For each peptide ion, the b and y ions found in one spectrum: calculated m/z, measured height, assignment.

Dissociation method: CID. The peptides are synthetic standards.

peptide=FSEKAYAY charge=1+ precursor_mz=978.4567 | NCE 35
364.150 (2) <b3+>
416.182 (1) <y3+>
492.245 (13) <b4+>
563.282 (26) <b5+>
615.314 (7) <y5+>
726.346 (55) <b6+>
744.356 (5) <y6+>
797.383 (100) <b7+>

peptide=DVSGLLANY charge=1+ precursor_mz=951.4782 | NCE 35
296.124 (4) <y2+>
359.156 (2) <b4+>
367.161 (3) <y3+>
472.240 (14) <b5+>
480.245 (17) <y4+>
585.324 (49) <b6+>
593.329 (3) <y5+>
650.351 (9) <y6+>
656.361 (100) <b7+>
737.383 (26) <y7+>
770.404 (81) <b8+>
836.451 (1) <y8+>

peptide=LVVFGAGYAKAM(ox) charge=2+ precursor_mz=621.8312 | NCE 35
213.160 (18) <b2+>
237.090 (10) <y2+>
312.228 (21) <b3+>
365.185 (24) <y3+>
436.222 (44) <y4+>
459.297 (12) <b4+>
466.221 (7) <y9++>
516.318 (73) <b5+>
539.308 (2) <b11++>
565.289 (2) <y11++>
587.355 (49) <b6+>
599.286 (36) <y5+>
644.377 (14) <b7+>
656.307 (100) <y6+>
727.344 (34) <y7+>
784.366 (85) <y8+>
807.440 (29) <b8+>
878.477 (25) <b9+>
931.434 (68) <y9+>
1006.572 (16) <b10+>
1030.503 (29) <y10+>
1077.609 (19) <b11+>